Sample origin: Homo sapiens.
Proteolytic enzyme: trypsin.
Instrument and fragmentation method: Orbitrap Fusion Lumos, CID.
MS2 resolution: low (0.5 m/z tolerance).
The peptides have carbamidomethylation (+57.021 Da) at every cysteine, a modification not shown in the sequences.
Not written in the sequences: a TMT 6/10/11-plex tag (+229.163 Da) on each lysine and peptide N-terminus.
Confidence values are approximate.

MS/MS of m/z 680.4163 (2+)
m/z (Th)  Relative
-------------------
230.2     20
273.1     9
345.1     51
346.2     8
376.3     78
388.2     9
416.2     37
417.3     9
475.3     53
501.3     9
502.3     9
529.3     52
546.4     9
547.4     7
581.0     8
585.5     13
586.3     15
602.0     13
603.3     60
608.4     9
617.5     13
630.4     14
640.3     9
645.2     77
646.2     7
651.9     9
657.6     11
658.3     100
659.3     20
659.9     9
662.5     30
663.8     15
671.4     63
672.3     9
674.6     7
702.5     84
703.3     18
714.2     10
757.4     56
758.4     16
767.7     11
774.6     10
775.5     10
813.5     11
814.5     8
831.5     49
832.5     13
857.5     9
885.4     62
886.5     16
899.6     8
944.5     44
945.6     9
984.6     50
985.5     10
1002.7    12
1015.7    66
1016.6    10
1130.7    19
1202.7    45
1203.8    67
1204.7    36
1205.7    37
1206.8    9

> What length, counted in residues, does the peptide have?
8 residues long.

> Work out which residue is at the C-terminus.
Lysine [K].

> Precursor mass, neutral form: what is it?
The value is 1358.818 Da, the product of (m/z − 1.00728) and 2.

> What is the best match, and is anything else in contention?
DALEVQVK
Confidence: 99%

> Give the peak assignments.
658.3 b(4)+; 702.5 y(4)+; 376.3 y(1)+; 1015.7 y(7)+; 671.4 prec-H2O++; 885.4 b(6)+; 603.3 y(3)+; 757.4 b(5)+; 475.3 y(2)+; 529.3 b(3)+; 345.1 b(1)+; 984.6 b(7)+; 831.5 y(5)+; 944.5 y(6)+; 416.2 b(2)+; 659.3 b(4)+ iso1; 703.3 y(4)+ iso1; 886.5 b(6)+ iso1; 758.4 b(5)+ iso1; 586.3 y(3)-NH3+; 630.4 a(4)+; 832.5 y(5)+ iso1; 813.5 y(5)-H2O+; 985.5 b(7)+ iso1; 1016.6 y(7)+ iso1; 640.3 b(4)-H2O+; 388.2 a(2)+; 945.6 y(6)+ iso1; 501.3 a(3)+; 417.3 b(2)+ iso1; 857.5 a(6)+

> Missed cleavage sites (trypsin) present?
Missed sites: 0.

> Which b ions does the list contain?
b1, b2, b3, b4, b5, b6 and b7.

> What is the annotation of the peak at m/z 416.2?
m/z 416.2 is b(2)+: the first 2 residues (DA), charge 1+.